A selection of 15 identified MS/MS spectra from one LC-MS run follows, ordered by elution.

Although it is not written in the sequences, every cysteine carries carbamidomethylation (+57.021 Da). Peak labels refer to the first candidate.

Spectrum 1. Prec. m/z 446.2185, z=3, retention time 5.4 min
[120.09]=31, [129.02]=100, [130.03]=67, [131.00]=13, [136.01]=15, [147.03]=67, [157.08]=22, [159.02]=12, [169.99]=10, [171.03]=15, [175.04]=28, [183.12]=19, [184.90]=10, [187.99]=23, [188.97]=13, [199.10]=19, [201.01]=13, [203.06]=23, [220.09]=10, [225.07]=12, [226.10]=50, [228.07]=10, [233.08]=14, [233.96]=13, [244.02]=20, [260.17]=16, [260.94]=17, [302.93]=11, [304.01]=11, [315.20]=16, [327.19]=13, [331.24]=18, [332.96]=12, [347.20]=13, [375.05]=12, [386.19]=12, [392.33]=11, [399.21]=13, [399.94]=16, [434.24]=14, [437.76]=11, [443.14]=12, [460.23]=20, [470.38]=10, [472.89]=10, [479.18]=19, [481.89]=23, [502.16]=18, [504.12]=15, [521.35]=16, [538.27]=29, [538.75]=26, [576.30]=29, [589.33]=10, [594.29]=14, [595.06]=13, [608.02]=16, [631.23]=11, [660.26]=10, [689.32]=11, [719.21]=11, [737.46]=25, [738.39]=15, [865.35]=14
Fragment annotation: y1-H2O 129.02, y1 147.03, a2 233.08, y2 260.17, b2 260.94, y3 347.20, b3 375.05, y4 434.24, y9(2+) 481.89, y5 521.35, y10(2+) 538.75, y8 865.35
Peptide call: MENPKESSSSLK (prob. 99%)

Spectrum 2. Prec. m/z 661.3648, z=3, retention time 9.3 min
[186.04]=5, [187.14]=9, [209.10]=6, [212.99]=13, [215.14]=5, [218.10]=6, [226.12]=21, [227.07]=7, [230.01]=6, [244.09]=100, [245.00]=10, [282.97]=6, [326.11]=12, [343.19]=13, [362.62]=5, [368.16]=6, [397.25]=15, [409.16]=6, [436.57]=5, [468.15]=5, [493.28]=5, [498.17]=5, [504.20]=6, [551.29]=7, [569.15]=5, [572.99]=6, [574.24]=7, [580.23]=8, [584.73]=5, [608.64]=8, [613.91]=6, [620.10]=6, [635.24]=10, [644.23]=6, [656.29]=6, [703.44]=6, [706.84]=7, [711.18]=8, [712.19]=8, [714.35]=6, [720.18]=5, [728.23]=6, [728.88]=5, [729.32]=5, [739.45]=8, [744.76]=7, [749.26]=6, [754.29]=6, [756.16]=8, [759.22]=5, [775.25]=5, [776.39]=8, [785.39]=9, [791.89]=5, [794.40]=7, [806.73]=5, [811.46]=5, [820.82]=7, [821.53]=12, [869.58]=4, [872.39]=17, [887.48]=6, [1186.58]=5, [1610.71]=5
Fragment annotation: b2-NH3 212.99, y2-H2O 226.12, b2 230.01, y2 244.09, b3-NH3 or y3-NH3 326.11, y3 or b3 343.19, y4-NH3 397.25, b9(2+) 493.28, b16(3+) 580.23, y7 739.45, y14(2+) 756.16, b14-NH3(2+) or b14-H2O(2+) 776.39, b14(2+) 785.39
Peptide call: KTLEKEAKGEEPDIAVPK (prob. 99%)

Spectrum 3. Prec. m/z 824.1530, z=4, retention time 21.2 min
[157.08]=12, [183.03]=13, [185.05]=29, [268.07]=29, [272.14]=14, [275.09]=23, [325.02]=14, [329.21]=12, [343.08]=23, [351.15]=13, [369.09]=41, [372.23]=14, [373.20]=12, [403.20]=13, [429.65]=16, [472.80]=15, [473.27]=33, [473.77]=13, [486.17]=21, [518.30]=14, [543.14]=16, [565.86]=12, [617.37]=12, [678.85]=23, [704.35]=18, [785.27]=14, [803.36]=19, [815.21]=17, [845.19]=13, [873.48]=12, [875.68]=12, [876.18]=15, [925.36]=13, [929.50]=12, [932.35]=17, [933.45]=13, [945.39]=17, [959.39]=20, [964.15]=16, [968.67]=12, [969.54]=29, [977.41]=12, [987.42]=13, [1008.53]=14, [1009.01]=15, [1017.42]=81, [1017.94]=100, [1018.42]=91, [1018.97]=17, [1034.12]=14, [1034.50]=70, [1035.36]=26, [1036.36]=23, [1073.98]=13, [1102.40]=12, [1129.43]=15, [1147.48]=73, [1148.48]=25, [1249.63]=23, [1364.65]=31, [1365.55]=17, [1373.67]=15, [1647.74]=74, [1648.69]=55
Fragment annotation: y2 275.09, y3-H2O 372.23, b8(2+) 403.20, y4 518.30, y5 617.37, y19(3+) 678.85, b7 704.35, y7 803.36, b9 876.18, y17(2+) 925.36, y8 932.35, b10-H2O 945.39, y19-H2O(2+) 1008.53, y19(2+) 1017.42, b11 1034.50, b11 isotope 1035.36, y20(2+) 1073.98, b12-H2O 1129.43, b12 1147.48, b12 isotope 1148.48, y11 1249.63, y12 1364.65, y12 isotope 1365.55, y15 1647.74, y15 isotope 1648.69
Peptide call: NKDSGSDTASAIIPSTTPSVDSDDESVVKDKK (prob. 99%)

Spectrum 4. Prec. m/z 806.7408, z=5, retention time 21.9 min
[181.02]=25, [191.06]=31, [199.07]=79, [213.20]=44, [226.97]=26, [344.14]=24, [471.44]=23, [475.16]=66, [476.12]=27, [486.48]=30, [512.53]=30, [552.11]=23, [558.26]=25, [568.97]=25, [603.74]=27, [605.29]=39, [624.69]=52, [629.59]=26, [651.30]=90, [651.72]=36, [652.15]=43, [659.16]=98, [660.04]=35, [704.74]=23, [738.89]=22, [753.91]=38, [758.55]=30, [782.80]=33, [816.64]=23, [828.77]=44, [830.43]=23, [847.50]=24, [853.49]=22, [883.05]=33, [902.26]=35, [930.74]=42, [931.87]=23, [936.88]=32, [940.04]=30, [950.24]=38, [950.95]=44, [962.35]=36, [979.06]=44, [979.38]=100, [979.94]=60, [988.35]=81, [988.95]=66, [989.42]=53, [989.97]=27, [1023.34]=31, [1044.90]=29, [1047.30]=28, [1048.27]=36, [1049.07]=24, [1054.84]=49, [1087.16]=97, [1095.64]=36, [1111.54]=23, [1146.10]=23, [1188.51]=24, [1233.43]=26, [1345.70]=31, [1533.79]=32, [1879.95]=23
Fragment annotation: a2 191.06, y3 475.16, y3 isotope 476.12, a5 552.11, y9(2+) 624.69, y13(2+) 847.50, y22(3+) 883.05, y24(3+) 950.24, y25(3+) 979.38, y18(2+) 1095.64, y8 1111.54, y10 1345.70, y12 1533.79
Peptide call: MSPTYSSDPESSDYGHVQSPPSCTSPHQMYVDHYR (prob. 90%)

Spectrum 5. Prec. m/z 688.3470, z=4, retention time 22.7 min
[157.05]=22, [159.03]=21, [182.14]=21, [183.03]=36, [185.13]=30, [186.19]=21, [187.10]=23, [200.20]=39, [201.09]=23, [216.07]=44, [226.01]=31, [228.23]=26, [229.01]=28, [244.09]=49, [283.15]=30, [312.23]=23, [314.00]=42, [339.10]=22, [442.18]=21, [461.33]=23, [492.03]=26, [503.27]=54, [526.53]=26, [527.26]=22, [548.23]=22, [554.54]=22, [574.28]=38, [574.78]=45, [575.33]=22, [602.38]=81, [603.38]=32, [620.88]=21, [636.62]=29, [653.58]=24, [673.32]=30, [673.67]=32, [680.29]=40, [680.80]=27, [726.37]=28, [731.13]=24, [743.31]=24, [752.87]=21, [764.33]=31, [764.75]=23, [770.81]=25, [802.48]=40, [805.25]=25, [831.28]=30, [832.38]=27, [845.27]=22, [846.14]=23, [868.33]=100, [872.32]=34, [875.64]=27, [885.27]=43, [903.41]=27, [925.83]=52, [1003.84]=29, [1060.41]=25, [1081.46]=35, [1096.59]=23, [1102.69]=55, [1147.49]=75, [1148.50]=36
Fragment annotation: b2 216.07, b3-H2O 312.23, y4 503.27, y5 602.38, y5 isotope 603.38, y6 673.67, y12(2+) 680.29, b7 802.48, y22(3+) 846.14, y15(2+) 868.33, b8 903.41, y10 1102.69
Peptide call: SKNLEDDTLSECKQVSDKAVSLQR (prob. 90%)

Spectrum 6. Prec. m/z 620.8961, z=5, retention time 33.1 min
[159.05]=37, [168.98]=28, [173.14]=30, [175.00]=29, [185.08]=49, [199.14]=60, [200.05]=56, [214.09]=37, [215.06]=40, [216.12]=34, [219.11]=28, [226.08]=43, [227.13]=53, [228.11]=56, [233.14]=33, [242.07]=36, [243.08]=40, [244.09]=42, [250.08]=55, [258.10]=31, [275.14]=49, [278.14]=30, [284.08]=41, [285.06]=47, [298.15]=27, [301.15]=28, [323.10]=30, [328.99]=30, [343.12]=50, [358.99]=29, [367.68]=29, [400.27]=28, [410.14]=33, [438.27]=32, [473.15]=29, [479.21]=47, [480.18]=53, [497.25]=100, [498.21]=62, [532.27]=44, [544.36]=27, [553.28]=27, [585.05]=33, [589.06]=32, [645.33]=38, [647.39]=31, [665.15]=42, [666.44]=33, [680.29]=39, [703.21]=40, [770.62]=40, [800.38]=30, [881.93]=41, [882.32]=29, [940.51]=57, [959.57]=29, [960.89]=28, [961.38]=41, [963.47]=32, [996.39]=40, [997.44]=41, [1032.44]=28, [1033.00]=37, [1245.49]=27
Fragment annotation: Imm-W 159.05, b2-H2O 226.08, b2 244.09, y2 278.14, b3 343.12, b5-H2O 479.21, b5 497.25, b19-H2O(2+) 800.38, y7 940.51, y16(2+) 961.38, y17(2+) 996.39, y18(2+) 1032.44
Peptide call: QDVPGPASSGAAAASAHAADWNKYDDRLMK (prob. 90%)

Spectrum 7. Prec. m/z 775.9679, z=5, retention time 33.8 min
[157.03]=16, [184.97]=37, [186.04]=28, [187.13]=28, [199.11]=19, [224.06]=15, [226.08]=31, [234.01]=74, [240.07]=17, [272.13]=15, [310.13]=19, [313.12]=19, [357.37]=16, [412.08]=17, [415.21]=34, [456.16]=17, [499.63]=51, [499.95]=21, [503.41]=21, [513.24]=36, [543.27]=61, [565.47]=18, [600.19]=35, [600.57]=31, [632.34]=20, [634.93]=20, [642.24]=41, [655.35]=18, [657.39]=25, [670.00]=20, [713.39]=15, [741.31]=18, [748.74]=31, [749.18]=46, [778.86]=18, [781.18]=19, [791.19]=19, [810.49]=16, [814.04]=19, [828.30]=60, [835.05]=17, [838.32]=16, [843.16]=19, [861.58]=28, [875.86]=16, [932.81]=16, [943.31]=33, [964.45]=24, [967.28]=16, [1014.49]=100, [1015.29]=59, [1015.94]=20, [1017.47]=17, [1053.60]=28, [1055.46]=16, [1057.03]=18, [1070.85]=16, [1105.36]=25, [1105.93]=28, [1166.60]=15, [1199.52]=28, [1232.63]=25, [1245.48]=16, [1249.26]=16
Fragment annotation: a2 or b3(2+) 157.03, b2 184.97, y2 234.01, y5(2+) 272.13, b3 313.12, b7(2+) 357.37, b5 513.24, y5 543.27, y12(2+) 600.19, b6 642.24, y15(2+) 748.74, b8 828.30, y10 1014.49, y10 isotope 1015.29, y21(2+) 1057.03, b20(2+) 1105.36, y12 1199.52
Peptide call: SPKEAEADLSFDSYHSTQTDLGPSLGKPGETSPPDSK (prob. 90%)

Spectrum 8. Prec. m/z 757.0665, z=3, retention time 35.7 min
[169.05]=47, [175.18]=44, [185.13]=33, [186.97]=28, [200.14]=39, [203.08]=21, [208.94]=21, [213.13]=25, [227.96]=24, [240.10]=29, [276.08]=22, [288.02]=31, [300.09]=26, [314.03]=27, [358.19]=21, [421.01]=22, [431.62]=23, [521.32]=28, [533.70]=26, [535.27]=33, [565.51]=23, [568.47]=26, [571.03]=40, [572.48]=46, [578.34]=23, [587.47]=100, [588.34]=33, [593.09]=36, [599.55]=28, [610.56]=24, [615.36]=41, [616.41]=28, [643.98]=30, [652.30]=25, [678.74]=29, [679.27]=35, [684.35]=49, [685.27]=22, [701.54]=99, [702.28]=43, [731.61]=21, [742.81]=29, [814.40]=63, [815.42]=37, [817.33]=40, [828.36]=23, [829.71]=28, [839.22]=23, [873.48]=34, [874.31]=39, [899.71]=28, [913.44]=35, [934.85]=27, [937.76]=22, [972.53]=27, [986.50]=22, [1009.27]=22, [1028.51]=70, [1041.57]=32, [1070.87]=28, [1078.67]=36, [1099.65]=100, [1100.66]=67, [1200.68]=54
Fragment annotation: y1 175.18, b2-H2O 240.10, b10(2+) 535.27, y5 587.47, y5 isotope 588.34, b6 615.36, b13(2+) 679.27, y6 701.54, y7 814.40, y7 isotope 815.42, y15(2+) 828.36, b8 873.48, y8 913.44, y9 1028.51, y10 1099.65, y10 isotope 1100.66, y11 1200.68
Peptide call: KEAGTKEEPVTADVINPMALR (prob. 99%)

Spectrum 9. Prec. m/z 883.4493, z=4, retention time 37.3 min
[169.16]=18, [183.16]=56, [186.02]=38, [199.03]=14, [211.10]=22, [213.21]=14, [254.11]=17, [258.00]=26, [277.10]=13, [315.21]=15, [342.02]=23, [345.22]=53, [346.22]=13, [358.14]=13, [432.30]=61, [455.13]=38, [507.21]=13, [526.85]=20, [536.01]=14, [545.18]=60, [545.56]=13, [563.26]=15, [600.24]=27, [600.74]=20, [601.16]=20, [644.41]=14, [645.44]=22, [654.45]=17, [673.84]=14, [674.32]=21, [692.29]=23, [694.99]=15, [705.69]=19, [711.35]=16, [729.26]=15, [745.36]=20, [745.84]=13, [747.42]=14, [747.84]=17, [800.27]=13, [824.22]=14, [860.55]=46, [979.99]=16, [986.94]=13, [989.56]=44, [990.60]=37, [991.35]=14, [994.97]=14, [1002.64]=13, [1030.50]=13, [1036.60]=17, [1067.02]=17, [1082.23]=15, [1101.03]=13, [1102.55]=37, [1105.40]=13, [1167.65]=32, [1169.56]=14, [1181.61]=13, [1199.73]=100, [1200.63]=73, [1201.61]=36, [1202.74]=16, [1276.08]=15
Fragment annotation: b2-NH3 169.16, b2 186.02, b3 315.21, y3 345.22, y4 432.30, y5 545.18, b5 563.26, y6 644.41, b6-H2O 674.32, b6 692.29, y7 745.36, y8 860.55, y9 989.56, b17(2+) 994.97, y10 1102.55, y11-H2O 1181.61, y11 1199.73, y11 isotope 1200.63
Peptide call: GKETFEPEDKTVKQEQINTEPLEDTVLSPTK (prob. 90%)

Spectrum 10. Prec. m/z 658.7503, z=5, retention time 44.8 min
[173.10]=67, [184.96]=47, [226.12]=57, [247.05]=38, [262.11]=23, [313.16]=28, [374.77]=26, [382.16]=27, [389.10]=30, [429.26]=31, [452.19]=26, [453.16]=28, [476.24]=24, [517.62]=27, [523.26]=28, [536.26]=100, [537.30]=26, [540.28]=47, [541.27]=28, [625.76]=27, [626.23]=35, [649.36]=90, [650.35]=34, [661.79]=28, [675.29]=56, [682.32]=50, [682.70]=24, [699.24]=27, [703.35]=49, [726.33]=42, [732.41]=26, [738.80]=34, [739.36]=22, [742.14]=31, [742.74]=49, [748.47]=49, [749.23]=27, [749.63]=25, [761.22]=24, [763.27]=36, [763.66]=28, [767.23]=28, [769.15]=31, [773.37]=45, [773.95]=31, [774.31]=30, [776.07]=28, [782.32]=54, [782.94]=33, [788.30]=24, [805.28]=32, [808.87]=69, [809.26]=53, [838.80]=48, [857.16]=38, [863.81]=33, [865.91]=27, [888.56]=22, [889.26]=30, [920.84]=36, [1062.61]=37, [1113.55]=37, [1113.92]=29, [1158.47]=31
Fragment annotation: a3 313.16, y6(2+) 374.77, y3 389.10, b5-NH3 523.26, y4 536.26, y4 isotope 537.30, b5 540.28, y5 649.36, y5 isotope 650.35, b6 703.35, y18(3+) 742.14, y6 748.47, y20(3+) 808.87, b19(2+) 1158.47
Peptide call: KVLAQYYTVTDEHHRSEEELLVIFNKK (prob. 90%)

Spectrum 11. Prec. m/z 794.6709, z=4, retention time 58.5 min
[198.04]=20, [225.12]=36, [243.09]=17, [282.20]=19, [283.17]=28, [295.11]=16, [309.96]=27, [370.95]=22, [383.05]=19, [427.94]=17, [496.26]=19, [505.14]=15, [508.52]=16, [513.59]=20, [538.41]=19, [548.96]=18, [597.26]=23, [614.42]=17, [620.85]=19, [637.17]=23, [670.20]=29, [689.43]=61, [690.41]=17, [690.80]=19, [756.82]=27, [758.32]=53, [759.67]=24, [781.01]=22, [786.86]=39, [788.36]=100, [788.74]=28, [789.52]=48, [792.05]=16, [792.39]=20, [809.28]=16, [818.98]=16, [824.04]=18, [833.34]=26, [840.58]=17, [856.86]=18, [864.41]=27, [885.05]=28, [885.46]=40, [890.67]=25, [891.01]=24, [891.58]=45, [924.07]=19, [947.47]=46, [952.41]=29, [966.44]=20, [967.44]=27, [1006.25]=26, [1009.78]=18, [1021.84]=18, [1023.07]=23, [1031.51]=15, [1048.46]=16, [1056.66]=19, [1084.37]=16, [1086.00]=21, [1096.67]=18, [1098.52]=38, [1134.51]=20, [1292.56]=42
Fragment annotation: y6(2+) 309.96, y7 689.43, y7 isotope 690.41, b6 758.32, y8 788.36, b13(2+) 792.05, b14(2+) 856.86, b15(2+) 885.05, b16(2+) or b8-NH3 966.44
Peptide call: ESRWAKPKELEDLEGYQNTIVAGSLITK (prob. 90%)

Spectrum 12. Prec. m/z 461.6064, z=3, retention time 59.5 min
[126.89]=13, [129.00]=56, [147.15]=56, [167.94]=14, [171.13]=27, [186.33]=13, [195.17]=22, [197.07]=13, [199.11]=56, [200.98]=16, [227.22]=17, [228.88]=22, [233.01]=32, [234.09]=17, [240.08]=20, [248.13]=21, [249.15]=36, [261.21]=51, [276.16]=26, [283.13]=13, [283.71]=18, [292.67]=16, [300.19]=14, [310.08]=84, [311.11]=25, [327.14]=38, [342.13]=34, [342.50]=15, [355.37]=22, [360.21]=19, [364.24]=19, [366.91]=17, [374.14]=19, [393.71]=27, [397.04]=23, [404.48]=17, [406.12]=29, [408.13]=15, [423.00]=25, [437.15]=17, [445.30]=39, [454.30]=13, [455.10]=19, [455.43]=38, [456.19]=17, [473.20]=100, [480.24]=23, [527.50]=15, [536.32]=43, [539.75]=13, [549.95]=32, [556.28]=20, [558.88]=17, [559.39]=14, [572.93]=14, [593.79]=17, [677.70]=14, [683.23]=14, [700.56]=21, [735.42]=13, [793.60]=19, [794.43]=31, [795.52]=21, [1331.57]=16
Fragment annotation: y1-H2O 129.00, y1 147.15, y2 310.08, b4 360.21, y3-NH3 or y6(2+) 406.12, b5 473.20, y4 536.32, y9(2+) 556.28
Peptide call: KSGSLVQFLLYK (prob. 99%)

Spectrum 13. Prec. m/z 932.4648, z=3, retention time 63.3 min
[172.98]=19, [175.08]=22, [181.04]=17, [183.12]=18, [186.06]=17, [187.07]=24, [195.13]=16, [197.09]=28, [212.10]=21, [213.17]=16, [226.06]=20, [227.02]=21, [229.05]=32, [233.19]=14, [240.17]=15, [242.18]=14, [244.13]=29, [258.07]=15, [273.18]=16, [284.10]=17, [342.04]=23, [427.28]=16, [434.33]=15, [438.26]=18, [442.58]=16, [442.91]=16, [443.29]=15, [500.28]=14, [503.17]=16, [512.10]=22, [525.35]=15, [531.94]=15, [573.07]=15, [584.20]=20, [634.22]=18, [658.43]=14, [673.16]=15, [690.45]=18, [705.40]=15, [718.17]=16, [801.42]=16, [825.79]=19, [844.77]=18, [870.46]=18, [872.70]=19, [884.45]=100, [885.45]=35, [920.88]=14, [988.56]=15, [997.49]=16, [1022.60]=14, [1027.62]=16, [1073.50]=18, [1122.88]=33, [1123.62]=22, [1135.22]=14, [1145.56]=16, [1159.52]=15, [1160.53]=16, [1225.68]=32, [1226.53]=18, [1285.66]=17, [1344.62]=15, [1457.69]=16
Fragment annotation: y1 175.08, b2-H2O 226.06, b2 244.13, y8(2+) 442.91, y6 690.45, a8 801.42, y8 884.45, y8 isotope 885.45, y9 997.49, y19(2+) 1027.62, b22-H2O(2+) 1123.62, y11 1225.68, y11 isotope 1226.53
Peptide call: ENLTGINSTVEEPVSPMLPPSAVEER (prob. 90%)

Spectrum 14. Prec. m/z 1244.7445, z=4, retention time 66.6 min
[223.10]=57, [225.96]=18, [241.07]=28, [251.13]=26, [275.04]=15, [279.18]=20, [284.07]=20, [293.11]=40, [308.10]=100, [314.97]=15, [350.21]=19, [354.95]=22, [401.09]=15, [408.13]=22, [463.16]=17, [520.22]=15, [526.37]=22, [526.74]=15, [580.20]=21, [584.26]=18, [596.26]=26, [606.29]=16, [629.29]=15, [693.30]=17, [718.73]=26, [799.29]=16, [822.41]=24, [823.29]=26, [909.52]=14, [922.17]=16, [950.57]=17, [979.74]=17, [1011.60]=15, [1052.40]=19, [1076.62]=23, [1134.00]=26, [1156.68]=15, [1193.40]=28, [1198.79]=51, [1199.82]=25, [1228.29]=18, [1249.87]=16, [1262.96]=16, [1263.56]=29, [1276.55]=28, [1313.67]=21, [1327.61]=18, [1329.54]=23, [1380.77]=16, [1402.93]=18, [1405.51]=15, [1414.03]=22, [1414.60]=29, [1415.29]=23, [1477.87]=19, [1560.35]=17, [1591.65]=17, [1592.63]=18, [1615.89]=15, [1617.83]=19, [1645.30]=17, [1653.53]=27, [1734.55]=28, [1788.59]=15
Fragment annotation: a2 223.10, b2 251.13, b3 308.10, y8(2+) 526.37, y4 580.20, b5-H2O 584.26, y5 693.30, y6 822.41, y7 950.57, y17(2+) 1076.62, y18(2+) 1134.00, y28(3+) 1156.68, y9 1198.79, y9 isotope 1199.82, y20(2+) 1262.96, y10 1313.67, y21(2+) 1327.61, y23(2+) 1414.03, y12 1591.65, y12 isotope 1592.63, y28(2+) 1734.55
Peptide call: SYGMYEDYENEQYGEYEGDEEEDMGKEDYDDFTKELNQYR (prob. 90%)

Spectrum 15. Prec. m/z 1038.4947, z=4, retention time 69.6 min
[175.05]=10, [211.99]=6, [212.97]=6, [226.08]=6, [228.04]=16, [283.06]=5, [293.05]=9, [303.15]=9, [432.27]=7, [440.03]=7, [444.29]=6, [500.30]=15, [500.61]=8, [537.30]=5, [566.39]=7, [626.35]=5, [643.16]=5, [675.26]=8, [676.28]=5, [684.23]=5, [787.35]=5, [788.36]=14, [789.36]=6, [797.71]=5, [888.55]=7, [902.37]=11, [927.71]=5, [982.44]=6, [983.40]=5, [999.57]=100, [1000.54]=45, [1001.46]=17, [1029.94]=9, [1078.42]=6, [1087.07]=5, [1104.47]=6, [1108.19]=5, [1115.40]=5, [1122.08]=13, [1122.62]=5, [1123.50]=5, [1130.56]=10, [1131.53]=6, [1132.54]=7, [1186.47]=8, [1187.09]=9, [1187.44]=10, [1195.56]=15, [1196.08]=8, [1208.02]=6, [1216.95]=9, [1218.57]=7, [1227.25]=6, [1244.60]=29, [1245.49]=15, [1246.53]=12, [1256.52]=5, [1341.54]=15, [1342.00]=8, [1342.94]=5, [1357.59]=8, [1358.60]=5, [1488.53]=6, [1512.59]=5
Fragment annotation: y1 175.05, b2 228.04, y2 303.15, y3 432.27, b4 444.29, y8(2+) 500.30, b6-NH3 626.35, b6 643.16, y5 675.26, y6 788.36, y6 isotope 789.36, y7 902.37, y8-NH3 982.44, y8 999.57, y8 isotope 1000.54, y9 1130.56, y9 isotope 1131.53, y10 1244.60, y10 isotope 1245.49, b23(2+) 1341.54, y11 1357.59, y11 isotope 1358.60
Peptide call: LNESQAPKADNNFNKEQQNAFYEILNMPNLNEEQR (prob. 90%)

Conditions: The sample is from Homo sapiens. Sample details: strain: U2OS; material: cell lysate immunoprecipitate; treatment: neocarzinostatin; time: 2 h; antibody: control IgG; extract: immunoprecipitation, on-bead digestion. The proteins were cleaved with trypsin. Run on Orbitrap Fusion Lumos, fragmented with HCD. Fragment tolerance: 0.5 m/z.